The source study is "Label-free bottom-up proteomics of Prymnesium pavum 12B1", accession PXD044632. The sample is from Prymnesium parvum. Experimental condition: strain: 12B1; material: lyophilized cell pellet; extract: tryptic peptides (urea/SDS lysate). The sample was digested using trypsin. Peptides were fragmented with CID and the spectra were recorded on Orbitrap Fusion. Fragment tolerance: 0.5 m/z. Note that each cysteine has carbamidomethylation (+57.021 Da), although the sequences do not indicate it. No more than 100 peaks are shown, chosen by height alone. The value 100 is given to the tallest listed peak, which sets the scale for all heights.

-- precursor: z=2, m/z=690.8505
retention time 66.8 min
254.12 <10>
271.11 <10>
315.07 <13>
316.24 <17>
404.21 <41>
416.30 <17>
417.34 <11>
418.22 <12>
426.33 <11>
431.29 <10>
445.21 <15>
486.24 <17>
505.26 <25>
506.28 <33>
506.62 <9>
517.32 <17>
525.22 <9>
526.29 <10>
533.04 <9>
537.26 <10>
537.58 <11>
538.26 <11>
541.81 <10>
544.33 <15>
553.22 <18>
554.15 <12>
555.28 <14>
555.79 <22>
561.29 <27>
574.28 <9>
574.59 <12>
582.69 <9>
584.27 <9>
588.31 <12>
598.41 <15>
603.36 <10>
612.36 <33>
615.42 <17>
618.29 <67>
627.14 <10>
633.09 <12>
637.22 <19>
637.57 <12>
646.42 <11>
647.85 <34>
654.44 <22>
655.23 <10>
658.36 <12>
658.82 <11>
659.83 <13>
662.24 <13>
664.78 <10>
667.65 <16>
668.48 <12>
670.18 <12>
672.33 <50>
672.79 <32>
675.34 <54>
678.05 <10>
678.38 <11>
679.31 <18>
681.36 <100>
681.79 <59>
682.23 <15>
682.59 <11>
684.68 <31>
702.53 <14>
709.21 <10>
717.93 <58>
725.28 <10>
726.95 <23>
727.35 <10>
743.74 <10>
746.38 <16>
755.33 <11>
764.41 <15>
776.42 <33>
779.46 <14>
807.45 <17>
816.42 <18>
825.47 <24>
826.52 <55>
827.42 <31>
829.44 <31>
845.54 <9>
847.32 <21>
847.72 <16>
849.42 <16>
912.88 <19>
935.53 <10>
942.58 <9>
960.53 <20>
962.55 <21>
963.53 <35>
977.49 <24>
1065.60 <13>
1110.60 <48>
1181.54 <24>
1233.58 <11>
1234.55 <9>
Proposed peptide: AQAFFNQGITQR, probability 0.99
PTMs: none
Chemical formula: C61H93N19O18
Calculated monoisotopic mass: 1379.6946 Da
Protein: Uncharacterized protein (AB1Y20_006472, A0AB34J0R2)
Position in protein: 167-178
Species: Prymnesium parvum
Neutral mass: 1379.686 Da
Order not shown by the fragments: A1-Q2, T10-R12
Explained peaks: 254.12 b(3)-NH3, 271.11 b(3), 404.21 y(3), 418.22 b(4), 517.32 y(4), 537.26 a(5), 555.79 y(9)²⁺, 574.28 y(5), 679.31 b(6), 681.36 prec-H2O²⁺, 702.53 y(6), 807.45 b(7), 816.42 y(7), 963.53 y(8), 977.49 b(9), 1110.60 y(9), 1181.54 y(10)